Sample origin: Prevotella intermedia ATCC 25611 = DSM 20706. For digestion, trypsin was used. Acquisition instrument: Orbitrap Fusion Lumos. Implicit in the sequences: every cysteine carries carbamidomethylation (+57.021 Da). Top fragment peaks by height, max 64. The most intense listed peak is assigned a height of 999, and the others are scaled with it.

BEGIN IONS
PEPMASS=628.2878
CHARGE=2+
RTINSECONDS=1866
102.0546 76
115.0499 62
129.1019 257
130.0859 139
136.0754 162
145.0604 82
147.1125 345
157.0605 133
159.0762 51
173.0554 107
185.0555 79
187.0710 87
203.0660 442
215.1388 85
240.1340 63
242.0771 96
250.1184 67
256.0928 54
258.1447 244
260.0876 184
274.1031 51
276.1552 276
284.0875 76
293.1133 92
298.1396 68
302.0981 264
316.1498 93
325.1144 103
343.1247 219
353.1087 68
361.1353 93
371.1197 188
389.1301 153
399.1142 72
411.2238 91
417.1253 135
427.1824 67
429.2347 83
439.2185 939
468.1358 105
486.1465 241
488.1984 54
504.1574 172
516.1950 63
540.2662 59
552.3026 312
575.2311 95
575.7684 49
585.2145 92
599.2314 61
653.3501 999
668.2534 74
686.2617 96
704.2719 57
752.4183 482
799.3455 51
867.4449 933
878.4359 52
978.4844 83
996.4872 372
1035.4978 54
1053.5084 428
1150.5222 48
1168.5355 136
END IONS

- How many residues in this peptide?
  Length: 11 residues.

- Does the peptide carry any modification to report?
  Yes. Present: deamidation on N2.

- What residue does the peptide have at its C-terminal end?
  Lysine, symbol K.

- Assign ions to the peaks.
    147.1125 y1 +K
  276.1552 y2 +E
  439.2185 y3 +Y
  552.3026 y4 +I
  653.3501 y5 +T
  752.4183 y6 +V
  867.4449 y7 +D
  996.4872 y8 +E
  1053.5084 y9 +G
  1168.5355 y10 +N[Deamidated]
  203.0660 b2 +SN[Deamidated]
  260.0876 b3 +G
  389.1301 b4 +E
  504.1574 b5 +D
  704.2719 b7 +VT
  129.1019 y1-H2O
  130.0859 y1-NH3
  258.1447 y2-H2O
  978.4844 y8-H2O
  1035.4978 y9-H2O
  1150.5222 y10-H2O
  575.7684 y10-H2O++
  185.0555 b2-H2O
  242.0771 b3-H2O
  371.1197 b4-H2O
  486.1465 b5-H2O
  585.2145 b6-H2O
  686.2617 b7-H2O
  799.3455 b8-H2O
  361.1353 a4
  145.0604 int N[Deamidated]G-CO
  159.0762 int GE-CO
  173.0554 int N[Deamidated]G
  187.0710 int GE
  215.1388 int TI
  284.0875 int N[Deamidated]GE-H2O
  293.1133 int YE
  298.1396 int DVT-H2O
  302.0981 int N[Deamidated]GE
  316.1498 int DVT
  417.1253 int N[Deamidated]GED
  429.2347 int DVTI
  102.0546 imm(E)
  136.0754 imm(Y)

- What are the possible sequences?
  SN[Deamidated]GEDVTIYEK (confidence 95%)

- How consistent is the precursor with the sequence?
  Since the calculated m/z is 628.2881, the error works out to -0.4 ppm.

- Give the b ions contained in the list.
  b2, b3, b4, b5 and b7.

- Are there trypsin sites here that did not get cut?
  None were missed.